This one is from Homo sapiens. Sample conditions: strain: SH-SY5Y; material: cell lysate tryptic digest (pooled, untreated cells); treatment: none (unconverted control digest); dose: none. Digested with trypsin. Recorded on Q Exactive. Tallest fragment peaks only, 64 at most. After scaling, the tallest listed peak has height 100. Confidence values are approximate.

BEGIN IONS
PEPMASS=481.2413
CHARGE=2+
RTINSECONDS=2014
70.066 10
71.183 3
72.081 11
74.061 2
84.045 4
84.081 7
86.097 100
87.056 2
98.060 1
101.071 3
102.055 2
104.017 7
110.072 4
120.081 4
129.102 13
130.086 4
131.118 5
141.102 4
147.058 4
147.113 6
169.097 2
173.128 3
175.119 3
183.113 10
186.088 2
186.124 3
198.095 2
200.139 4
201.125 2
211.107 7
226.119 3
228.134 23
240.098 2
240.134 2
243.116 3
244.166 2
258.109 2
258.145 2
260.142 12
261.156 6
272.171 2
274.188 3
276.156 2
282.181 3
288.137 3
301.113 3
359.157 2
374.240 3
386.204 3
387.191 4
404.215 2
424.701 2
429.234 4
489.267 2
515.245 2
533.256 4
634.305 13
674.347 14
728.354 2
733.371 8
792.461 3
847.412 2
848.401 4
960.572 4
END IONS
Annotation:
y1 +K 147.113
y2 +N 261.156
y3 +L 374.240
y4 +D 489.267
y6 +GQ 674.347
y7++ +C(pam) 424.701
b2 +LC(pam) 288.137
y1-H2O 129.102
y1-NH3 130.086
a2 260.142
internal-GQ 186.088
internal-GQD 301.113
imm(Q-NH3) 84.045
imm(K-NH3) 84.081
imm(L/I) 86.097
imm(N) 87.056
imm(Q) 101.071
Candidate peptides:
  LC(pam)GQDLNK (0.99)
Formula: C39H68N12O14S; Precursor error: -1.9 ppm; Matched intensity: 48%; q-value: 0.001; Taxon: Homo sapiens; Order not shown by the fragments: G3-Q4
Probably mixed in: LNVTEQEK, charge 2, m/z 480.75; its peaks: b2 228.134, y2 276.156, y3 404.215, y4 533.256, y5 634.305, y6 733.371, y7 847.412